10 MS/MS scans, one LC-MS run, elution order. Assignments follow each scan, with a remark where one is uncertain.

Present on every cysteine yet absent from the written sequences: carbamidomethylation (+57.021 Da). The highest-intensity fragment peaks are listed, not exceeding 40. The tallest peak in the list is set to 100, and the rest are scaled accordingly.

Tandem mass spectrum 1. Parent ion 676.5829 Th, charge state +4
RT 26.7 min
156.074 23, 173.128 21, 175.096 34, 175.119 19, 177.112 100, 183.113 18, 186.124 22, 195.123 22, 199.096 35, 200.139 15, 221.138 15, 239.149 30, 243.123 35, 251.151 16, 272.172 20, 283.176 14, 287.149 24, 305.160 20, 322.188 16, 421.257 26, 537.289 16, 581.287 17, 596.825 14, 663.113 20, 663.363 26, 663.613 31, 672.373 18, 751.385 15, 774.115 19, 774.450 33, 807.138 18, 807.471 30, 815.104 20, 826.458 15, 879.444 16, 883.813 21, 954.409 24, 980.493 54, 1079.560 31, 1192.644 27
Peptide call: HIAVCSNDGLNCAVLVTQDVHQPR
Posterior probability: 0.99
Annotated peaks: y1 (175.119), b2 (251.151), y2 (272.172), b3 (322.188), b4 (421.257), y4 (537.289), b5 (581.287), y10++ (596.825), y6 (751.385), y7 (879.444), b9 (954.409), y8 (980.493), y9 (1079.560), y10 (1192.644)

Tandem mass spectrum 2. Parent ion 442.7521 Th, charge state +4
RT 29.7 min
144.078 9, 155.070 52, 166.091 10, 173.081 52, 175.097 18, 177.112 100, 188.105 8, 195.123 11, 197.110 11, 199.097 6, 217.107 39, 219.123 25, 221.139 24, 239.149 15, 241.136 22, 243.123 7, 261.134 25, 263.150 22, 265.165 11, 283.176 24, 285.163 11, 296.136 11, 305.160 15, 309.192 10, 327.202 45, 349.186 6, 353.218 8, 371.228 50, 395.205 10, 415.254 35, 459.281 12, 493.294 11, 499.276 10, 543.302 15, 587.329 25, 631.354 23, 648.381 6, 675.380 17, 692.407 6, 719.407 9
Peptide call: SHAVFQIVLRPQGSTK
Posterior probability: 0.60
Annotated peaks: b3 (296.136), b4 (395.205), y9++ (493.294)

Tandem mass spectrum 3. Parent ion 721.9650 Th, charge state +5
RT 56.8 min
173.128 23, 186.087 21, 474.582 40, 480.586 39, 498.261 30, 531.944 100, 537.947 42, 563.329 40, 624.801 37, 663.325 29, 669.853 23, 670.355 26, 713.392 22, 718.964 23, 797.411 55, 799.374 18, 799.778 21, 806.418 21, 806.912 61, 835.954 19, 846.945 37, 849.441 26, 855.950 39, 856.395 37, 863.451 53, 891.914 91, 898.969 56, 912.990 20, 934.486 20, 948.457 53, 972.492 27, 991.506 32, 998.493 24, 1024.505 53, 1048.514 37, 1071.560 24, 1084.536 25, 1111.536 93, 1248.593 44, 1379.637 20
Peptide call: GTKEAVRVSICHTATVIANAFMHSGTTSDQFLR
Posterior probability: 0.90
Annotated peaks: internal-AN (186.087), b13+++ (480.586), b15+++ (537.947), y4 (563.329), y11++ (624.801), b12++ (669.853), b19+++ (670.355), b15-H2O++ (797.411), y14++ (799.374), b15++ (806.418), b16-H2O++ (846.945), b16++ (855.950), y15++ (856.395), y16++ (891.914), y17++ (948.457), y9 (1024.505), y19++ (1048.514), y10 (1111.536), y11 (1248.593), y12 (1379.637)

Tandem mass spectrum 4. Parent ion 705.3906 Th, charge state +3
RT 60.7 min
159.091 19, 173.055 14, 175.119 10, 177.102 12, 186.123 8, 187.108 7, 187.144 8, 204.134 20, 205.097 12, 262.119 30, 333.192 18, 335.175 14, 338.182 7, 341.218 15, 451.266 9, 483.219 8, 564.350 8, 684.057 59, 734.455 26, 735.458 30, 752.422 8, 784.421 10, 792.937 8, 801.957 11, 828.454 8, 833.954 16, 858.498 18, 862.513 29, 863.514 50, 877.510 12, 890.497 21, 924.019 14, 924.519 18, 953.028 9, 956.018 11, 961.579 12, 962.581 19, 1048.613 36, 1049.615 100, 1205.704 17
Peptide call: (-17.03)-QM(+15.99)QNIRTSLRGLAVVLMGK
Posterior probability: 0.60
Annotated peaks: y2-H2O (186.123), y2-NH3 (187.108), y2 (204.134), y3 (335.175), p-CH4SO+++ (684.057), b14++ (784.421), b15++ (833.954), b16++ (890.497), b17++ (956.018)
Probable co-eluting peptide: GFGVSVQGIIIYR (2+, m/z 704.90): y1 (175.119), b2 (205.097), b3 (262.119), y2 (338.182), y3 (451.266), y4 (564.350), y6 (734.455), y7 (862.513), y8 (961.579), y9 (1048.613)

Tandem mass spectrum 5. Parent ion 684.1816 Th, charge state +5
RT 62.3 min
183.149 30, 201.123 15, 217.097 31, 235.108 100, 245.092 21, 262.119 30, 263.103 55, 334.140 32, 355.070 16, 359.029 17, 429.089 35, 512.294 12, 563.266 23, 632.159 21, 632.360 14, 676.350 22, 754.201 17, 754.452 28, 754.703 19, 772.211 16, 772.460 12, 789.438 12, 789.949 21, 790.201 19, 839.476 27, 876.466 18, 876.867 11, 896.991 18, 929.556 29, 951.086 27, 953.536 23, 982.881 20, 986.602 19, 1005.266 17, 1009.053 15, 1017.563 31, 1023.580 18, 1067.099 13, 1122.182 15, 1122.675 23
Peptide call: FNPITGKVAEGGLVQLDYRIKQLSLLGETEK
Posterior probability: 0.90
Annotated peaks: b2-NH3 (245.092), b2 (262.119), y5 (563.266), y6 (676.350), y7 (789.438), y14++ (839.476), y8 (876.466), y15++ (896.991), y16++ (953.536), y17-NH3++ (1009.053), y17++ (1017.563), y18++ (1067.099)

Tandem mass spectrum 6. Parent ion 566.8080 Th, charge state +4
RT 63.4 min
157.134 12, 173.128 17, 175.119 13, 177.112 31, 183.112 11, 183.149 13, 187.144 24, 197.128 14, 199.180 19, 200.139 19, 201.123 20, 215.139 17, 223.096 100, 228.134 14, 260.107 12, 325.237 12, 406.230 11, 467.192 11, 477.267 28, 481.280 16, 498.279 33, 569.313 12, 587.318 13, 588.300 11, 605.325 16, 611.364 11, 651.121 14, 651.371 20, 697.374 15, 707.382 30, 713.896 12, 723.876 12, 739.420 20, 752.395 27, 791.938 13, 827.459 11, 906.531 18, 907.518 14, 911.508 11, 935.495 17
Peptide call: KFVKPFTVFGFDVFQAGTTK
Posterior probability: 0.90
Annotated peaks: y4 (406.230), y5 (477.267), y6-H2O (587.318), y6-NH3 (588.300), y6 (605.325), b12++ (707.382), y7 (752.395)

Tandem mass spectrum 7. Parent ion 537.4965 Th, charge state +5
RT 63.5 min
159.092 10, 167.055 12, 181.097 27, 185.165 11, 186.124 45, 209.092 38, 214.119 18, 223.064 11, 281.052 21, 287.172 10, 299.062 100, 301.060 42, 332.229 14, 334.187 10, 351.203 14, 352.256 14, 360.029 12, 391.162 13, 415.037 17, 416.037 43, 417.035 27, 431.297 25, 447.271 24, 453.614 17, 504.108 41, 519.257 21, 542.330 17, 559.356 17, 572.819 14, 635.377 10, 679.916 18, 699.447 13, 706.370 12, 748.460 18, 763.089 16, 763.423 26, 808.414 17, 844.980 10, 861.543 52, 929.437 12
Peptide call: EPGLGDWLKDVDVRVQFGLQVGKK
Posterior probability: 0.60
Annotated peaks: immonium W (159.092), b2-H2O (209.092), y3 (332.229), y4 (431.297), y12+++ (453.614), y5-NH3 (542.330), y5 (559.356), y12++ (679.916), y20+++ (763.089), y20+++ iso1 (763.423)

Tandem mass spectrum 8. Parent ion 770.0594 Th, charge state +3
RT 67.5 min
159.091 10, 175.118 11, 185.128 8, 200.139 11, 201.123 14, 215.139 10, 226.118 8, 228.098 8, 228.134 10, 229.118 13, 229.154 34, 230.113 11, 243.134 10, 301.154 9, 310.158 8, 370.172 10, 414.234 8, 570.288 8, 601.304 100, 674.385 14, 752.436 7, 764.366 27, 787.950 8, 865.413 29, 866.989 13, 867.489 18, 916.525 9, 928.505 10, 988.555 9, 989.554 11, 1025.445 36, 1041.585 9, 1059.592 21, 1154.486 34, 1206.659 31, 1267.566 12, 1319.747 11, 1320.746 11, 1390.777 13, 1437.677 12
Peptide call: STGAALSIAVGLLECTYPNTGGR
Posterior probability: 0.90
Annotated peaks: y1 (175.118), internal-AL (185.128), internal-LS (201.123), internal-LE-CO (215.139), b3-H2O (228.098), internal-AVG (228.134), internal-TGA (230.113), internal-LE (243.134), y6++ (301.154), b5-H2O (370.172), b7-H2O (570.288), y6 (601.304), y7 (764.366), y8 (865.413), b11 (928.505), y9 (1025.445), b12 (1041.585), y10 (1154.486), y11 (1267.566), y13 (1437.677)
Probable co-eluting peptide: LDCSVSAALAIFASARPPGIYK (3+, m/z 769.74): b2 (229.118), y6 (674.385), y9 (988.555), y10 (1059.592), y11 (1206.659), y12 (1319.747), y13 (1390.777)

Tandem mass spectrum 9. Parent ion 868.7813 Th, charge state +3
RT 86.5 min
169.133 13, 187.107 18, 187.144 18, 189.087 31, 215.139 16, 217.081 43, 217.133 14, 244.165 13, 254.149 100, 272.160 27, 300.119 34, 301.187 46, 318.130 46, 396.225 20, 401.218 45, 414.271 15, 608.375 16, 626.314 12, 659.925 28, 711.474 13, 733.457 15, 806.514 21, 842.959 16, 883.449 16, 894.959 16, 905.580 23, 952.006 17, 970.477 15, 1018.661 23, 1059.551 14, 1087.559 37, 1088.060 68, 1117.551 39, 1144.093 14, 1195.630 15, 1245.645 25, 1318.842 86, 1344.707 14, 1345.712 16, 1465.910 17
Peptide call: SETLGTNLAEMIVKFSSGISYSAAK
Posterior probability: 0.90
Annotated peaks: a2 (189.087), b2 (217.081), y3-NH3 (272.160), b3-H2O (300.119), b3 (318.130), y6 (626.314), y9 (883.449), y17++ (894.959), y10 (970.477), y21++ (1087.559), y21++ iso1 (1088.060), y11 (1117.551), y22++ (1144.093), y12 (1245.645), y13 (1344.707), y13 iso1 (1345.712)

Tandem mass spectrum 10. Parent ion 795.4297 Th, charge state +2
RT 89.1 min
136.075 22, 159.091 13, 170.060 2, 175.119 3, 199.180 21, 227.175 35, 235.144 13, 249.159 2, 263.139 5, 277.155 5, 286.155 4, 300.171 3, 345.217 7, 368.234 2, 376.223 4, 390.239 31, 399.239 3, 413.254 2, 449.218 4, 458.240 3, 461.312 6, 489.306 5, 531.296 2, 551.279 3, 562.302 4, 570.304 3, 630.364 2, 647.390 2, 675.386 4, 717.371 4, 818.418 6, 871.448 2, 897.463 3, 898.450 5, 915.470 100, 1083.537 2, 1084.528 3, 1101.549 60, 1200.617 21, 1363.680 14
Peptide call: LLYVWPTFFTFR
Posterior probability: 0.99
Annotated peaks: immonium Y (136.075), immonium W (159.091), y1 (175.119), a2 (199.180), b2 (227.175), internal-YV-CO (235.144), internal-LY-CO (249.159), internal-YV (263.139), internal-LY (277.155), internal-VW (286.155), internal-LYV (376.223), b3 (390.239), internal-YVW (449.218), y7++ (458.240), a4 (461.312), b4 (489.306), y8++ (551.279), internal-LYVW (562.302), y4 (570.304), a5 (647.390), b5 (675.386), y5 (717.371), y6 (818.418), y7-H2O (897.463), y7-NH3 (898.450), y7 (915.470), y8-H2O (1083.537), y8-NH3 (1084.528), y8 (1101.549), y9 (1200.617), y10 (1363.680)

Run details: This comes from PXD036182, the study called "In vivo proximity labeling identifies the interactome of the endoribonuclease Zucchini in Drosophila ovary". Organism: Drosophila melanogaster. Digestion enzyme: trypsin. MS instrument: Orbitrap Eclipse | fragmentation: HCD.